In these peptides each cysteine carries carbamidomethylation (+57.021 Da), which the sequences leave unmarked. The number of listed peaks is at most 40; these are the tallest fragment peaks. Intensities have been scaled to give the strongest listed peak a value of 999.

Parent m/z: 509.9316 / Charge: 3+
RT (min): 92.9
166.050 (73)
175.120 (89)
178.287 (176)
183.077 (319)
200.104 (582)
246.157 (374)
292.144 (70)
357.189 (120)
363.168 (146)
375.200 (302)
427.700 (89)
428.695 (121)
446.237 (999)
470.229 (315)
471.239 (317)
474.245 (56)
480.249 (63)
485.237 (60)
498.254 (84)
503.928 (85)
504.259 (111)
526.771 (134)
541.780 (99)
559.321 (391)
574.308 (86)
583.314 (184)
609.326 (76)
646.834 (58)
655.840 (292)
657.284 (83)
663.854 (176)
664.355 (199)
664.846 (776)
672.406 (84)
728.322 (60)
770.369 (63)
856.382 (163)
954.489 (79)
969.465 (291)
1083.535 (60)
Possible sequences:
  AQYLIDQLLAEAR, carrying an aluminium ion in place of three protons (+23.958 Da) at an undetermined site - probable, 90%
Protein match: Pyruvate dehydrogenase E1 component (aceE, P0AFG9)
Species: Escherichia coli
Ions assigned: y1 at 175.120, b2-NH3 at 183.077, b2 at 200.104, y2 at 246.157, y3-H2O at 357.189, b3 at 363.168, y3 at 375.200, y4 at 446.237, y8 2+ at 470.229, precursor-H2O 3+ at 503.928, precursor-NH3 3+ at 504.259, y9 2+ at 526.771, y5 at 559.321, y10-H2O 2+ at 574.308, y10 2+ at 583.314, y11-H2O 2+ at 655.840, y11 2+ at 664.846, y6 at 672.406, b6 at 728.322, b7 at 856.382, b8 at 969.465

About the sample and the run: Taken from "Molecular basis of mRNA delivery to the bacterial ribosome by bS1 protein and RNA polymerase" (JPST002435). Origin (species): Escherichia coli. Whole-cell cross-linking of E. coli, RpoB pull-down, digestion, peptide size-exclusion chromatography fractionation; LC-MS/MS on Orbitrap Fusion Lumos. Conditions of this sample: fraction: peptide SEC fraction 10. Proteins were cut into peptides with trypsin. Spectra from Orbitrap Fusion Lumos, fragmentation method HCD.